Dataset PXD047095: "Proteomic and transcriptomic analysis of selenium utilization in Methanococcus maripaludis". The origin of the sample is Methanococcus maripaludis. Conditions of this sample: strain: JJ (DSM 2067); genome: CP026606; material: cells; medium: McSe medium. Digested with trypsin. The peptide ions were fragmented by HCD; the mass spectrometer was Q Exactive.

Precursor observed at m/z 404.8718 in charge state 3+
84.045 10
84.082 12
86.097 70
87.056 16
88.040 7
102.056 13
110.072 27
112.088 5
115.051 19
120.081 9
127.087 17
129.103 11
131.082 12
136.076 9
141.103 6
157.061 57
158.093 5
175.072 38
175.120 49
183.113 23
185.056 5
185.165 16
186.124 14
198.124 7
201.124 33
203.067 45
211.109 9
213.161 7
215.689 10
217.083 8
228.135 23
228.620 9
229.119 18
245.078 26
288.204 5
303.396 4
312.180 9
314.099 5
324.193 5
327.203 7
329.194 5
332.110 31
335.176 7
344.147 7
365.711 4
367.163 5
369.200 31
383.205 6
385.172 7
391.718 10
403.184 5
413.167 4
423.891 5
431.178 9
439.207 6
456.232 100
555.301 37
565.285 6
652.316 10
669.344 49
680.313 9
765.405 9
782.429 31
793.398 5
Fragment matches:
| m/z | ion |
|---|---|
| 175.120 | y1+ +R |
| 312.180 | y2+ +H |
| 369.200 | y3+ +G |
| 456.232 | y4+ +S |
| 228.620 | y4++ |
| 555.301 | y5+ +V |
| 669.344 | y6+ +N |
| 335.176 | y6++ |
| 782.429 | y7+ +L |
| 391.718 | y7++ |
| 203.067 | b2+ +SD |
| 332.110 | b3+ +E |
| 431.178 | b4+ +V |
| 158.093 | y1-NH3+ |
| 439.207 | y4-NH3+ |
| 652.316 | y6-NH3+ |
| 765.405 | y7-NH3+ |
| 383.205 | y7-NH3++ |
| 185.056 | b2-H2O+ |
| 314.099 | b3-H2O+ |
| 413.167 | b4-H2O+ |
| 175.072 | a2+ |
| 403.184 | a4+ |
| 185.165 | int VL-CO |
| 201.124 | int EV-CO |
| 211.109 | int EV-H2O |
| 213.161 | int VL |
| 217.083 | int DE-CO |
| 228.135 | int LN |
| 229.119 | int EV |
| 245.078 | int DE |
| 327.203 | int VLN |
| 344.147 | int DEV |
| 84.045 | imm E-H2O |
| 86.097 | imm L/I |
| 87.056 | imm N |
| 88.040 | imm D |
| 102.056 | imm E |
| 110.072 | imm H |
| 112.088 | imm R-NH3 |
Candidate sequences:
- SDEVLNVSGHR: 0.99
Mods: none | Elemental formula: C49H81N17O19 | Calculated monoisotopic mass: 1211.5895 Da | Intensity explained: 75% | Bond coverage: 9 of 10 | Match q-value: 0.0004 | Observed mass: 1211.594 Da | Residues whose order the peaks leave open: S1-D2